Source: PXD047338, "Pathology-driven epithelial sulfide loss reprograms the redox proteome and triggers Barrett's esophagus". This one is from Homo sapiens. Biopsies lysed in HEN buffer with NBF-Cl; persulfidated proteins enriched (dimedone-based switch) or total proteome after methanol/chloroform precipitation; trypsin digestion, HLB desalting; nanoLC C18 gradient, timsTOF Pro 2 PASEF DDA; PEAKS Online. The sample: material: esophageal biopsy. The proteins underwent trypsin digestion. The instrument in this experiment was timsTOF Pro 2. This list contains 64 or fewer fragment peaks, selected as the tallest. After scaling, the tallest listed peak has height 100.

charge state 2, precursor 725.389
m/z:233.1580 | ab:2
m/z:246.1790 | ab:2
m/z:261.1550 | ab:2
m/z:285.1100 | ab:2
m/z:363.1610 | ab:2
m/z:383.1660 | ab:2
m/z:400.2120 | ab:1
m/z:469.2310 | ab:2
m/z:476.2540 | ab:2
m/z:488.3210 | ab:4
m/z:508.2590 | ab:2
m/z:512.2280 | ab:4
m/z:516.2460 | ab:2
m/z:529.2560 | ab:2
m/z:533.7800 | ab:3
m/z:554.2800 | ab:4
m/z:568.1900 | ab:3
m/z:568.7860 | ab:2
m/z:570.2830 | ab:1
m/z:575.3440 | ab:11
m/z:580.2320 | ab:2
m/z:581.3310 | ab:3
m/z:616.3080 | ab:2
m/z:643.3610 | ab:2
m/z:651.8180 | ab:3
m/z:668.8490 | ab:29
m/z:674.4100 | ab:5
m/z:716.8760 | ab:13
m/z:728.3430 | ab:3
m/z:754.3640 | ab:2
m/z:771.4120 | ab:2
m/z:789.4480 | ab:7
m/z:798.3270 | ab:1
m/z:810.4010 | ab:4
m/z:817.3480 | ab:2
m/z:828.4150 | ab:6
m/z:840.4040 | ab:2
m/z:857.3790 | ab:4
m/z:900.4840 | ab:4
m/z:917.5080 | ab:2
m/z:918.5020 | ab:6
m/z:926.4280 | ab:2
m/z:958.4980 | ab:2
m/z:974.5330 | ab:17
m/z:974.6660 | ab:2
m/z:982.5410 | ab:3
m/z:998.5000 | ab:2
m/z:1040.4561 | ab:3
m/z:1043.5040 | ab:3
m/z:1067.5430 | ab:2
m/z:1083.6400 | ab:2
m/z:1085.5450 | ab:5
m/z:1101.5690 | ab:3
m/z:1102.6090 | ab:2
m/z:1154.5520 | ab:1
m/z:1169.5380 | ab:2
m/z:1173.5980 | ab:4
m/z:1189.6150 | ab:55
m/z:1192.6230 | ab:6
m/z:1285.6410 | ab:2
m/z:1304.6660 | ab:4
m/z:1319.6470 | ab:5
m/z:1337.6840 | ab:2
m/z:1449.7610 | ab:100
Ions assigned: y2 +VK 246.1790 | y4 +NK 488.3210 | y5 +S 575.3440 | y6 +V 674.4100 | y7 +D 789.4480 | y8 +Q 917.5080 | y9 +G 974.5330 | y11 +SQ 1189.6150 | y12 2+ +F 668.8490 | b2 +LF 261.1550 | b4 +SQ 476.2540 | y8-NH3 900.4840 | y10-NH3 1085.5450 | y12-NH3 1319.6470 | b5-NH3 516.2460 | b12-H2O 1285.6410 | prec-NH3 2+ 716.8760
Best candidate: LFSQGQDVSNKVK
Confidence: 0.99
Other candidates: nothing close
Modified residues: none
Molecular formula: C63H104N18O21
Protein match: Afadin (AFDN, P55196)
Protein positions: 1797-1809
Protein's organism: Homo sapiens
Precursor neutral mass: 1448.763 Da
Order not shown by the fragments: S3-Q4, N10-K11, V12-K13